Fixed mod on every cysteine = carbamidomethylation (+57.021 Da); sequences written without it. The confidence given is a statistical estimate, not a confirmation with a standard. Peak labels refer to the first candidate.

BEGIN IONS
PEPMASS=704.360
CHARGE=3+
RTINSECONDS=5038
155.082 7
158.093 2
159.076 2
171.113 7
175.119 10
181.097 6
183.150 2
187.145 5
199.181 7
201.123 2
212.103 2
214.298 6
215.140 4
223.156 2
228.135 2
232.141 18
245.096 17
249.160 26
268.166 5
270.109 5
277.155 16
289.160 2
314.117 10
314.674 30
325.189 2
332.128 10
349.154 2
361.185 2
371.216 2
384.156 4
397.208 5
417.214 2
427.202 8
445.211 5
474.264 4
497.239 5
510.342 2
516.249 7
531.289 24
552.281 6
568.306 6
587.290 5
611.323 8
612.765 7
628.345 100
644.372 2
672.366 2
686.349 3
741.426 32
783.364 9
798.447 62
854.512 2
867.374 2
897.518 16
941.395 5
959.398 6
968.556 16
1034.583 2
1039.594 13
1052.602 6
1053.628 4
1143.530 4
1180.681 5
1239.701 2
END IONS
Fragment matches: y1 +R (175.119), y2 +G (232.141), y3 +E (361.185), y3^2 (181.097), y4 +L (474.264), y5 +G (531.289), y6 +P (628.345), y6^2 (314.674), y7 +L (741.426), y7^2 (371.216), y8 +G (798.447), y9 +V (897.518), y10 +A (968.556), y11 +A (1039.594), y13 +SL (1239.701), b2 +LY (277.155), b4 +YG (497.239), b8 (959.398), b10 +LA (1143.530), y1-NH3 (158.093), y6-NH3 (611.323), b8-H2O (941.395), a2 (249.160), internal PG (155.082), internal AV (171.113), internal SL (201.123), internal AVG (228.135), internal PM[+15.9949] (245.096), internal GLP (268.166), internal PM[+15.9949]S-H2O (314.117), internal GLPG (325.189), internal PM[+15.9949]S (332.128), internal YYG (384.156), internal PGLE (397.208), internal PM[+15.9949]SL (445.211), internal PM[+15.9949]SLA (516.249), internal PM[+15.9949]SLAA (587.290)
Peptide call: LYYGMPM[+15.9949]SLAAVGLPGLEGR
ID confidence: 0.55
Alternative assignments: LYYGM[+15.9949]PMSLAAVGLPGLEGR [0.45]
The doubt is over which residue is modified.

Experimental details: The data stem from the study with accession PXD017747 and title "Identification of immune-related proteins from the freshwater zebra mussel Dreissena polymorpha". The sample comes from Dreissena polymorpha. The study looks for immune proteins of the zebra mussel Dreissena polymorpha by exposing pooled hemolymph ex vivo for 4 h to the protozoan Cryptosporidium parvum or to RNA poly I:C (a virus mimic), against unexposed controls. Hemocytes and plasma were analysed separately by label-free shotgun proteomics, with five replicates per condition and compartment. Proteolytic enzyme: trypsin. The peptides were measured on Q Exactive HF.